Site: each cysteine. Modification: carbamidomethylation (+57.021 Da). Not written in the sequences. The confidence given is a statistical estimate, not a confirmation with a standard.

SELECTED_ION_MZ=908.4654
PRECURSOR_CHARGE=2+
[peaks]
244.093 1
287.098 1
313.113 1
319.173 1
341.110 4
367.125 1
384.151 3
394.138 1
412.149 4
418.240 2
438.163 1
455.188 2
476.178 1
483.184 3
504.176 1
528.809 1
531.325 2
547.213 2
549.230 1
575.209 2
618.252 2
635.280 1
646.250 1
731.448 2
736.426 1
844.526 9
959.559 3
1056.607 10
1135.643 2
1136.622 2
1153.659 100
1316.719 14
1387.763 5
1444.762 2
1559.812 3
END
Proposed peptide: AANN[+0.9840]GAYPPDLSLIVSGR
Match probability: 80%
Lower-ranked matches: AAN[+0.9840]NGAYPPDLSLIVSGR, probability 10%
Taxon: Trichoplusia ni; Measured neutral mass: 1814.916 Da
Explained peaks (first sequence): 244.093 = int. N[+0.9840]GA | 287.098 = int. NN[+0.9840]G | 319.173 = y3+ | 412.149 = b5-NH3+ | 418.240 = y4+ | 483.184 = b6-NH3+ | 528.809 = y10++ | 531.325 = y5+ | 646.250 = b7-NH3+ | 731.448 = y7+ | 844.526 = y8+ | 959.559 = y9+ | 1056.607 = y10+ | 1135.643 = y11-H2O+ | 1136.622 = y11-NH3+ | 1153.659 = y11+ | 1316.719 = y12+ | 1387.763 = y13+ | 1444.762 = y14+ | 1559.812 = y15+

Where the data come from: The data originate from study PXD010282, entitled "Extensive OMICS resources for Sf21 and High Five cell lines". The study's record names Spodoptera frugiperda and Trichoplusia ni. Experimental condition: strain: High Five; material: cells; extract: tryptic peptides, high pH reversed-phase prefractionated; method: MaxQuant Andromeda peak list, HCD FTMS. Proteins were cut into peptides with trypsin. Fragment m/z values are singly charged equivalents where a charge could be assigned, and as recorded otherwise.